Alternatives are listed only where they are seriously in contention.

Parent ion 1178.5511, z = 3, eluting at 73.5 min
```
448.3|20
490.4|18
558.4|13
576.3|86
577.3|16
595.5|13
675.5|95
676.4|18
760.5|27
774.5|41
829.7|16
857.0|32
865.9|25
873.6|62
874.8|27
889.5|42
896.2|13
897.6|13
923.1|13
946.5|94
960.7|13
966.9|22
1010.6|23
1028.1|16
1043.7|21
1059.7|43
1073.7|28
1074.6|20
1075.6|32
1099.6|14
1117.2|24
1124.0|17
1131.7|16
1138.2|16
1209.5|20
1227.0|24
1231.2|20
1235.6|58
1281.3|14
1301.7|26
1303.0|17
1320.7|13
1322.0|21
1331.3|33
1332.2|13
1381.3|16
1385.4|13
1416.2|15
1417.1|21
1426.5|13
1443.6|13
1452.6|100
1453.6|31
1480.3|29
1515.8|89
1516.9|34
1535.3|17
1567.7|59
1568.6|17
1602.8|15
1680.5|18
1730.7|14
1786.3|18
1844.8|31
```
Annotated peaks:
  448.3 y3
  576.3 y4
  675.5 y5
  774.5 y6
  889.5 y7
  946.5 y8
  1075.6 y9
  1235.6 y10
  1452.6 y12
  1567.7 y13
  1730.7 y14
  865.9 y14^2
  1844.8 y15
  923.1 y15^2
  966.9 y16^2
  1059.7 y18^2
  1117.2 y19^2
  1231.2 y21^2
  1331.3 y23^2
  760.5 b6
  873.6 b7
  960.7 b8
  1073.7 b9
  1301.7 b11
  1515.8 b13
  1602.8 b14
  1680.5 b29^2
  558.4 y4-18
  577.3 y4 13C
  676.4 y5 13C
  874.8 b7 13C
  1074.6 b9 13C
  1453.6 y12 13C
  1516.9 b13 13C
  1568.6 y13 13C
Proposed peptide: IEFKELISLVEDVSSNYDGC[Carbamidomethyl]C[Carbamidomethyl]EGDVVQC[Carbamidomethyl]IR [99%]
Mods: carbamidomethylation on C20, carbamidomethylation on C21 and carbamidomethylation on C28
Intensity explained: 72%
Cleavages seen: 21 of 29
Species: Homo sapiens
Observed mass: 3532.631 Da
Residues whose order the peaks leave open: I1-L6, V10-E11, G19-C20, C28-I29

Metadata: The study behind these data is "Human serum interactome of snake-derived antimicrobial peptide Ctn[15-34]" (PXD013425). Organism of origin: Homo sapiens. Protein digestion was performed with trypsin. Fragment spectra were generated by CID and measured on LTQ Orbitrap Velos. Fragments were measured at unit resolution, so match them within 0.5 m/z.